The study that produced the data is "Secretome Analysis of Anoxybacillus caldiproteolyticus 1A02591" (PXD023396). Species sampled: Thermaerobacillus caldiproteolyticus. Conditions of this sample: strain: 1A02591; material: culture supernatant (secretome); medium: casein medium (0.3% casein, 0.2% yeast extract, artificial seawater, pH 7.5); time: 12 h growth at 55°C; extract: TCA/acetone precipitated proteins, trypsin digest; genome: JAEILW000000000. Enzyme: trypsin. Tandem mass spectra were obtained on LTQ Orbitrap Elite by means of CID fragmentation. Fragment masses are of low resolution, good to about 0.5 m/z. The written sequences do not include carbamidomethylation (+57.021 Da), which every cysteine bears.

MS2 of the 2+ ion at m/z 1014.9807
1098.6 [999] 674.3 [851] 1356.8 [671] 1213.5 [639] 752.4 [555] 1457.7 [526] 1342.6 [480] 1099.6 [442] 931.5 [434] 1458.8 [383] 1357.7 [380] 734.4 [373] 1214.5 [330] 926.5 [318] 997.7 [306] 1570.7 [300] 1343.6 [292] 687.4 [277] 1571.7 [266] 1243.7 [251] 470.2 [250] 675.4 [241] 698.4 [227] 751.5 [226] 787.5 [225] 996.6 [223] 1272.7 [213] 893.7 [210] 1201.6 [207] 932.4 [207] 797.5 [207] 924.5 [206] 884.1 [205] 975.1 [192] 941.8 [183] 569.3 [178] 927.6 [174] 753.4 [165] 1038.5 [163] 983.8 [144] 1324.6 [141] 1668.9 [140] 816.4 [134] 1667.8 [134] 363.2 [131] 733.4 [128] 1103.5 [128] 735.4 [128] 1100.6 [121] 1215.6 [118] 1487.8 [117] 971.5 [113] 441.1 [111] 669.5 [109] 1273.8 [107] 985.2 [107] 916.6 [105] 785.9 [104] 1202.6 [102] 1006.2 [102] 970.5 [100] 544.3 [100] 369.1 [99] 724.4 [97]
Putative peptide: FPTIIDEN(deam)GDEVEVTHGR, near certain
Mods: deamidation on N8
Monoisotopic mass: 2027.9436 Da
Bond coverage: 12 of 17
Taxon: Thermaerobacillus caldiproteolyticus
Measured neutral mass: 2027.947 Da
Order taken from the database: P2-I4, G9-D10, H16-R18
Peak labels: 1098.6 = y10+; 1213.5 = y11+; 1457.7 = y13+; 1342.6 = y12+; 1099.6 = y10+ iso1; 931.5 = b8+; 1458.8 = y13+ iso1; 1214.5 = y11+ iso1; 926.5 = y8+; 1570.7 = y14+; 1343.6 = y12+ iso1; 687.4 = b6+; 1571.7 = y14+ iso1; 470.2 = y4+; 698.4 = y6+; 932.4 = b8+ iso1; 797.5 = y7+; 941.8 = y17++; 569.3 = y5+; 927.6 = y8+ iso1; 1324.6 = y12-H2O+; 816.4 = b7+; 1103.5 = b10+; 971.5 = b9-NH3+; 785.9 = y14++; 1006.2 = precursor-H2O++; 970.5 = b9-H2O+; 544.3 = a5+; 369.1 = y3+